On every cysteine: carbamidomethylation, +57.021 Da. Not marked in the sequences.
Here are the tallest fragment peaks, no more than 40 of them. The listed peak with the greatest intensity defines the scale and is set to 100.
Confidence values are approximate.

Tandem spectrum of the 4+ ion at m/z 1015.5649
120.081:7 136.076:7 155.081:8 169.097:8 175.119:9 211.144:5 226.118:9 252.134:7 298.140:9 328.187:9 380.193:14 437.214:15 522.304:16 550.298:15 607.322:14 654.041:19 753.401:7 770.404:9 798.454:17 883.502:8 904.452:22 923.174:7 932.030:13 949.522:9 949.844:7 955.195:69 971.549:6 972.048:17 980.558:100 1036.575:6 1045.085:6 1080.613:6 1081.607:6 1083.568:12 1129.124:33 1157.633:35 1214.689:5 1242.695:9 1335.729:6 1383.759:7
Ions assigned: {"175.119": "y1", "798.454": "y14^2", "932.030": "y17^2", "980.558": "y18^2", "654.041": "y18^3", "1045.085": "y19^2", "1080.613": "y20^2", "1129.124": "y21^2", "1157.633": "y22^2", "1242.695": "y24^2", "1383.759": "y27^2", "955.195": "y28^3", "328.187": "b3", "770.404": "b8", "883.502": "b9", "1083.568": "b11", "971.549": "y18-H2O^2", "972.048": "y18-NH3^2", "1036.575": "y19-NH3^2", "155.081": "internal-PG", "169.097": "internal-PA", "211.144": "internal-LP", "226.118": "internal-PQ", "252.134": "internal-PPG", "298.140": "internal-PAE", "380.193": "internal-PPGQ", "437.214": "internal-PPGQG", "550.298": "internal-PPGQGL"}
Best match: VLDLSGNALEALPPGQGLGPAEPPGLPQLQSLNLSGNRLR - 90%
Modified residues: none
Molecular formula: C178H296N52O56
Cleavages seen: 15 of 39
Neutral mass: 4058.230 Da

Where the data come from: Material from Homo sapiens was analysed. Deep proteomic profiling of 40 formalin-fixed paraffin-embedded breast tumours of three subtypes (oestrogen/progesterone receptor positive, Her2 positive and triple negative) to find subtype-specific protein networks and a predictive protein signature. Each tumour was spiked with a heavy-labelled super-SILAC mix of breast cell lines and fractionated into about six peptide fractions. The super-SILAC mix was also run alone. Sample details: material: breast tumour tissue (FFPE) spiked with super-SILAC mix. The sample was digested using trypsin. Fragmented by HCD.